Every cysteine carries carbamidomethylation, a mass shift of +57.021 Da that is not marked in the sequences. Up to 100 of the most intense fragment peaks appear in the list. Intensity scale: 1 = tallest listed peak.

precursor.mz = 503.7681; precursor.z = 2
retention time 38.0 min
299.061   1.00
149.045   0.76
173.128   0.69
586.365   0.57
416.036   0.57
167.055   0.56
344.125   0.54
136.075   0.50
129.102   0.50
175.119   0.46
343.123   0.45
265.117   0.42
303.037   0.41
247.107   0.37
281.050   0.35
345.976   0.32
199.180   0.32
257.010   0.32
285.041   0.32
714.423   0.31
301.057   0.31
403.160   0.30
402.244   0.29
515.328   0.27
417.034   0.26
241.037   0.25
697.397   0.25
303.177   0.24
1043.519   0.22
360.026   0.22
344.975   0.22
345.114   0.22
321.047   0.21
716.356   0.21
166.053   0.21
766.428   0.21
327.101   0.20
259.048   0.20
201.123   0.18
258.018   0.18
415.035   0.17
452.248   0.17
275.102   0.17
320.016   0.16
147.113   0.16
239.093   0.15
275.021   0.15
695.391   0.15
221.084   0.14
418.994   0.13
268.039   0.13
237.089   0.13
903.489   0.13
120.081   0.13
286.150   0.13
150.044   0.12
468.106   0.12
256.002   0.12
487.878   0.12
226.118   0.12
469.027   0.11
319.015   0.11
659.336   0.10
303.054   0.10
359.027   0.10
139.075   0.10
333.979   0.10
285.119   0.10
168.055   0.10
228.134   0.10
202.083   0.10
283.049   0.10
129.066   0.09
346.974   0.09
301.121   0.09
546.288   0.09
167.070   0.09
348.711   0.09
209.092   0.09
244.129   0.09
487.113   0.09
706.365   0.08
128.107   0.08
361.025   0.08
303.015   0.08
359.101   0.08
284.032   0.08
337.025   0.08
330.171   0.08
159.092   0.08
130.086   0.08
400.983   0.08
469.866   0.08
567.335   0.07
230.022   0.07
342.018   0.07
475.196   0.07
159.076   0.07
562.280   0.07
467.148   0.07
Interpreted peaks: y(1) +R (175.12), y(2) +Q (303.18), y(3) +V (402.24), y(4) +L (515.33), y(5) +A (586.37), y(6) +Q (714.42), y(2)-NH3 (286.15), y(6)-NH3 (697.40), b(2)-H2O (275.10), b(3)-H2O (403.16), a(2) (265.12), imm(Y) (136.08)
Best match: EYQALVQR
Confidence: 99%
Mods: none
Chemical formula: C44H71N13O14
Calculated mass: 1005.5243 Da
Share of listed intensity explained: 19%
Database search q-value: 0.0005
Protein match: Mitogen-activated protein kinase kinase kinase 6 (MAP3K6, O95382)
Protein's organism: Homo sapiens
Order not shown by the fragments: E1-Y2
Probable second peptide in the scan: TVEYLHAQGVVHR (3+), giving b(2) (201.12), y(5) (567.34), y(6) (695.39), y(7) (766.43), y(8) (903.49)

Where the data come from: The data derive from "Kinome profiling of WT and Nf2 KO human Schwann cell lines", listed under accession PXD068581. This sample is of Homo sapiens origin. Kinome profiling of an immortalized human Schwann cell line (02.3 2lambda) comparing a control line with three NF2 knockout clones generated by CRISPR-Cas9, to find kinases altered by NF2 loss in schwannoma models. Kinases were enriched by multiplexed inhibitor beads and measured by LC-MS/MS. The sample: strain: hTERT ipn02.3 2lambda Schwann cell line; material: cultured Schwann cells; genotype: NF2 knockout; clone: NF2 knockout clone 3; medium: DMEM with 10% fetal bovine serum; extract: multiplexed kinase inhibitor bead (MIB) enrichment. Peptides were generated by digestion with trypsin. The instrument in this experiment was Q Exactive HF; ions were fragmented by HCD.